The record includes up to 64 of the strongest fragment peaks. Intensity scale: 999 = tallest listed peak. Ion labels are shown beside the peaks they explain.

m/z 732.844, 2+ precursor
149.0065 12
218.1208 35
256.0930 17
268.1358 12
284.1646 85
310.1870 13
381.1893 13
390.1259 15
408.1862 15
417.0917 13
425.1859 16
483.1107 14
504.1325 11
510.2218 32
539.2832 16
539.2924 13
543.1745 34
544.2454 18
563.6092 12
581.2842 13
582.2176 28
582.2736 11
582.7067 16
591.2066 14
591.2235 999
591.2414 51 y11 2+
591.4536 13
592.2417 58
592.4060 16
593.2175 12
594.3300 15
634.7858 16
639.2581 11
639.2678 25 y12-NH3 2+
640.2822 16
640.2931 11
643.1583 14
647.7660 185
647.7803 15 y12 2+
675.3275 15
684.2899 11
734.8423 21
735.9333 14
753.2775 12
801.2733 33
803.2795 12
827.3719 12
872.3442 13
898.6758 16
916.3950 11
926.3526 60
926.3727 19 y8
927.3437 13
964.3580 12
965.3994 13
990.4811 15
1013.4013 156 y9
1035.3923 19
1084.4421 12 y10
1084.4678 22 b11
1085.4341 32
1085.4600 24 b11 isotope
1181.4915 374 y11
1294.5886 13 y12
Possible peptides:
1. VALPASGDDEEYAK (fairly confident)
Termini: one end was not made by the enzyme; Residues whose order the peaks leave open: V1-A2, G7-E11, Y12-K14

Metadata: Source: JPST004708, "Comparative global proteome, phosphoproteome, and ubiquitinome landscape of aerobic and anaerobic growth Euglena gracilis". Sample species: Euglena gracilis. Sample conditions: strain: NIES-48; material: cells; treatment: aerobic; medium: nitrogen-free modified Cramer-Myers medium pH 3.5; extract: K-epsilon-GG ubiquitin remnant peptide enrichment; method: timsTOF HT, 60 min gradient, DDA. Peptides were produced with trypsin as the protease.